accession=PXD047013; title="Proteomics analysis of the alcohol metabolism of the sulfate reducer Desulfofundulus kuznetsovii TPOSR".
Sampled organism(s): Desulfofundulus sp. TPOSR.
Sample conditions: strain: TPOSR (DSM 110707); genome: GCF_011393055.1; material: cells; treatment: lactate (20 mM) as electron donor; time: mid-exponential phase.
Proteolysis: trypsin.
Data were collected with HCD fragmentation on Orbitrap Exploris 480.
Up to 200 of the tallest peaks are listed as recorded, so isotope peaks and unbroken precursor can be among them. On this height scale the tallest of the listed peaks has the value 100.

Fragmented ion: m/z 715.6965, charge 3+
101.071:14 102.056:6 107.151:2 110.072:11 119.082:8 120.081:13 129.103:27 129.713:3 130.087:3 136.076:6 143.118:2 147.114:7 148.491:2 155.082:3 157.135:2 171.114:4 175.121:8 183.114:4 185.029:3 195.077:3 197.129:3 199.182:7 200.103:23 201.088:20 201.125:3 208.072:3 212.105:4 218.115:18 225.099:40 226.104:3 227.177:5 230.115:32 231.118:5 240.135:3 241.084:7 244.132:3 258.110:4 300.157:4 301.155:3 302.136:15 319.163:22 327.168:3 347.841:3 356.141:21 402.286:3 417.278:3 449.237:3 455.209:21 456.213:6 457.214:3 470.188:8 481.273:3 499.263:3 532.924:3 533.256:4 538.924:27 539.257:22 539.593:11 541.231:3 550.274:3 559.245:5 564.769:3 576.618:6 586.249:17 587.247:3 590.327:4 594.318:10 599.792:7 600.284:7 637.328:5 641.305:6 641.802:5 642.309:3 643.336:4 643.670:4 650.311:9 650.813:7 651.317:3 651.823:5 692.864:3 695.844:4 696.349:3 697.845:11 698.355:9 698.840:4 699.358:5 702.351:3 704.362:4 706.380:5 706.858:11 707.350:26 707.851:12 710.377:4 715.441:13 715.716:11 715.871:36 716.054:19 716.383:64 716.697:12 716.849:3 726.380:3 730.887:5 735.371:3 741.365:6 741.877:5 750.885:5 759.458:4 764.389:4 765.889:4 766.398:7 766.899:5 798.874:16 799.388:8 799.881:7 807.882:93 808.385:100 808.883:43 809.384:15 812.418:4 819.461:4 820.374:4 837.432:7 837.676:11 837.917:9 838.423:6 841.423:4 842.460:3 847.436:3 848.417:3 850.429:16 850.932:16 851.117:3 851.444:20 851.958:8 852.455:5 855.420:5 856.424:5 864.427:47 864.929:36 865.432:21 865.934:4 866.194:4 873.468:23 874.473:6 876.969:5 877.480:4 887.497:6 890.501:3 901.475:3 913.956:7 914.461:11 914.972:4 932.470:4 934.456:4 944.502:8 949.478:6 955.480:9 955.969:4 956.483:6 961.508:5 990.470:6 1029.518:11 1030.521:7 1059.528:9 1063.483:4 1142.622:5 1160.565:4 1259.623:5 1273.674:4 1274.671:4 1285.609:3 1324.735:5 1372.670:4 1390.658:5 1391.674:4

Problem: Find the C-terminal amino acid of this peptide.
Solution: Alanine (A).

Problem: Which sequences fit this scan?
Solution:
- SHMVMPHGIHATISDLVTQA (confidence 99%)

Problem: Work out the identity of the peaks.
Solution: 101.07 is immonium Q, 110.07 is immonium H, 143.12 is internal GI-CO, 171.11 is internal GI, 183.11 is internal IS-H2O, 200.10 is y2-H2O, 201.09 is y2-NH3, 201.13 is internal IS, 212.11 is internal TQ-H2O, 218.12 is y2, 225.10 is b2, 226.10 is b2 M+1, 230.12 is internal TQ, 231.12 is internal MV, 301.16 is y3-H2O, 302.14 is y3-NH3, 319.16 is y3, 356.14 is b3, 455.21 is b4, 456.21 is b4 M+1, 457.21 is b4 M+2, 586.25 is b5, 587.25 is b5 M+1, 599.79 is b11²⁺, 641.31 is b12-H2O²⁺, 641.80 is b12-H2O²⁺ M+1, 642.31 is b12-H2O²⁺ M+2, 650.31 is b12²⁺, 650.81 is b12²⁺ M+1, 651.32 is b12²⁺ M+2, 651.82 is b12²⁺ M+3, 697.85 is b13-H2O²⁺, 706.86 is b13²⁺, 741.37 is b14-H2O²⁺, 798.87 is b15-H2O²⁺, 807.88 is b15²⁺, 808.39 is b15²⁺ M+1, 808.88 is b15²⁺ M+2, 809.38 is b15²⁺ M+3, 837.43 is y16-NH3²⁺, 855.42 is b16-H2O²⁺, 864.43 is b16²⁺, 864.93 is b16²⁺ M+1, 865.43 is b16²⁺ M+2, 865.93 is b16²⁺ M+3, 913.96 is b17²⁺, 914.46 is b17²⁺ M+1, 955.48 is b18-H2O²⁺, 990.47 is b9, 1029.52 is y19²⁺

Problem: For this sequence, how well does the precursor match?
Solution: Computed m/z 715.6908, giving +7.9 ppm error.

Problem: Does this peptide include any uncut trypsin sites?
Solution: No, none.

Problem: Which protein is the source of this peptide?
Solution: Carbon monoxide dehydrogenase (cooS, A0A6N7IVE0, Desulfofundulus thermobenzoicus), residues 201 to 220 (other genes whose proteins hold it: 1).

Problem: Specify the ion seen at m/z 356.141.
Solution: That peak, m/z 356.141, is b3: the first 3 residues (SHM), charge 1+.